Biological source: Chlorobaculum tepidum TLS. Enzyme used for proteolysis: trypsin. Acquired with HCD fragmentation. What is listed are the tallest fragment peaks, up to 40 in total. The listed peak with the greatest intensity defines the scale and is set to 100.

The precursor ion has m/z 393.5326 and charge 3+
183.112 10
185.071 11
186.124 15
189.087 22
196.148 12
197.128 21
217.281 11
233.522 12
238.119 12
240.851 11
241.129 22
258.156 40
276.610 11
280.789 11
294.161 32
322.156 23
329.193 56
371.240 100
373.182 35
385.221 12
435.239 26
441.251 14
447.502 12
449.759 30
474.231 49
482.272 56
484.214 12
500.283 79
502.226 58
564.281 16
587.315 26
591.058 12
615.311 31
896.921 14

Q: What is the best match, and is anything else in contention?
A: SEREIELM[Oxidation]R
Probability: 99%

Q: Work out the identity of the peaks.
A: [(371.240, "y3-CH4SO"), (500.283, "y4-CH4SO"), (502.226, "b4"), (474.231, "a4"), (258.156, "y2-CH4SO"), (373.182, "b3"), (615.311, "b5"), (435.239, "y3"), (587.315, "a5"), (322.156, "y2"), (189.087, "a2"), (564.281, "y4"), (484.214, "b4-H2O")]

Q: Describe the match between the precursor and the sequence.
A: The m/z calculates to 393.5327, so the error is -0.1 ppm.

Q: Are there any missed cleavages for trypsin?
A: Missed cleavages: 1; C-terminal to R3.

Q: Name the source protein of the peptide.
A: Methionine aminopeptidase (map, Q8KAJ2), residues 6 to 14.